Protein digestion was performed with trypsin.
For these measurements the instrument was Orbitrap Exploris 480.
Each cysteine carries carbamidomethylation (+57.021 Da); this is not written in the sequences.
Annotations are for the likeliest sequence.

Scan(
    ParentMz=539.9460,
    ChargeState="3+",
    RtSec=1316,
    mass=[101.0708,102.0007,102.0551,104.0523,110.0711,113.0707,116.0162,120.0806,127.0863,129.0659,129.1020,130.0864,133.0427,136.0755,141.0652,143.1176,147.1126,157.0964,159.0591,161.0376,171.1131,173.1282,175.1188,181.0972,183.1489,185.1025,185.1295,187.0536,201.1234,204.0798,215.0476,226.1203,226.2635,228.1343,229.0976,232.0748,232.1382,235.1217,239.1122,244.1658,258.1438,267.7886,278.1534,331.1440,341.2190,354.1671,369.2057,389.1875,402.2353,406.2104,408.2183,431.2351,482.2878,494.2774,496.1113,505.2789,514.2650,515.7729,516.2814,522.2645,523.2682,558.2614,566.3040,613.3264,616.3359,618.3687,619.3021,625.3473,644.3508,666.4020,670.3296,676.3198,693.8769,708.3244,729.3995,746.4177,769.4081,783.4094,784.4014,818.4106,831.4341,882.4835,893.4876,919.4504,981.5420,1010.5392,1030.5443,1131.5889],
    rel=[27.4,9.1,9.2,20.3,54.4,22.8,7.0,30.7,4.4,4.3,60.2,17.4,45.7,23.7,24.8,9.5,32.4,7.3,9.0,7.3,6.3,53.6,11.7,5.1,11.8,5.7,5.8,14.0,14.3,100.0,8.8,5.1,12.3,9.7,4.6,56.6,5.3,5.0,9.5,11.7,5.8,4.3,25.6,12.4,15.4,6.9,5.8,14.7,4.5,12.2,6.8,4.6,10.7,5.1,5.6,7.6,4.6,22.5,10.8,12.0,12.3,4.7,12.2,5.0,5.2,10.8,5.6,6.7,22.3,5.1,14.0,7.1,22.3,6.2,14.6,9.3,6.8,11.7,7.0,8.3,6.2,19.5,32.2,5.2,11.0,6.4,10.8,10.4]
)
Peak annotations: 147.1126 is y(1), 278.1534 is y(2), 406.2104 is y(3), 505.2789 is y(4), 618.3687 is y(5), 746.4177 is y(6), 893.4876 is y(7), 1030.5443 is y(8), 515.7729 is y(8)++, 1131.5889 is y(9), 566.3040 is y(9)++, 644.3508 is y(11)++, 693.8769 is y(12)++, 729.3995 is y(13)++, 232.0748 is b(2), 331.1440 is b(3), 129.1020 is y(1)-H2O, 130.0864 is y(1)-NH3, 389.1875 is y(3)-NH3, 354.1671 is b(7)-H2O++, 133.0427 is a(1), 204.0798 is a(2), 143.1176 is int. AV-CO, 157.0964 is int. VG, 171.1131 is int. AV, 173.1282 is int. VT-CO, 201.1234 is int. VT, 228.1343 is int. VQ, 239.1122 is int. TH, 258.1438 is int. GVT, 341.2190 is int. QLV, 101.0708 is immonium Q, 104.0523 is immonium M, 110.0711 is immonium H, 120.0806 is immonium F
Sequence: CAVGVTHFQLVQMK
Confidence: confident, 99%
Mods: only the fixed ones; Chemical formula: C71H116N20O19S2; Calculated monoisotopic mass: 1616.8167 Da; Explained intensity: 64%; Bond coverage: 12 of 13; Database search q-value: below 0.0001; Order not fixed by the main ion series: G4-V5